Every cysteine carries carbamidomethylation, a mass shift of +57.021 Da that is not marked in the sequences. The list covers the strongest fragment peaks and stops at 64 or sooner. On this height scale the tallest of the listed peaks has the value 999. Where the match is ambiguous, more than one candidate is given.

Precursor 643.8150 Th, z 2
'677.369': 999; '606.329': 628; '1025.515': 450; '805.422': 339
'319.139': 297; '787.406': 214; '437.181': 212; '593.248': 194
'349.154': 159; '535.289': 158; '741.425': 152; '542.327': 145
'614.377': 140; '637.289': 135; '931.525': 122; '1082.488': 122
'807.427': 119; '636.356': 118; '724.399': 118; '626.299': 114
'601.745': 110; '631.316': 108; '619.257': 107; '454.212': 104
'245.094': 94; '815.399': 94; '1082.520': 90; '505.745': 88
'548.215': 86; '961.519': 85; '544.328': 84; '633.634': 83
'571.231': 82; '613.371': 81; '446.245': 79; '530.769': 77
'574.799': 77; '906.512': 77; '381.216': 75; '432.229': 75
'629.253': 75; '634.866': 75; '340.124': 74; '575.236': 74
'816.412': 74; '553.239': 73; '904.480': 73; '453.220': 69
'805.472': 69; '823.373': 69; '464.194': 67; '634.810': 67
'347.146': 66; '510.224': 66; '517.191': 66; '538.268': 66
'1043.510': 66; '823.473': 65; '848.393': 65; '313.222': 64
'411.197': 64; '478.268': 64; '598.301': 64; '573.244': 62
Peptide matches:
#1 FNGYQAAGM[Oxidation]AIK	0.99
Molecular formula: C57H87N15O17S | Calculated monoisotopic mass: 1285.6125 Da | Precursor error: +2.3 ppm | Cleavages seen: 7 of 11 | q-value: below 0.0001 | Protein: Efflux pump membrane transporter (acrB2, A0A0H3C4R5) | Protein's organism: Caulobacter vibrioides | Residues whose order the peaks leave open: F1-N2, M9-K12
Assignments:
b2-NH3	245.094
y3-H2O	313.222
b3	319.139
b4-H2O	464.194
y4	478.268
y5	535.289
y6-CH4SO	542.327
y6	606.329
precursor-H2O++	634.810
y7	677.369
y8-CH4SO	741.425
y8	805.422
y10	1025.515

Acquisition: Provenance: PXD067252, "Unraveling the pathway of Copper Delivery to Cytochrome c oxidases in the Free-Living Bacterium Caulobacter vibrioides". Organism(s): Caulobacter vibrioides NA1000. Sample details: strain: NA1000; material: whole cells. Cleaved with trypsin. Spectrometer: timsTOF Pro.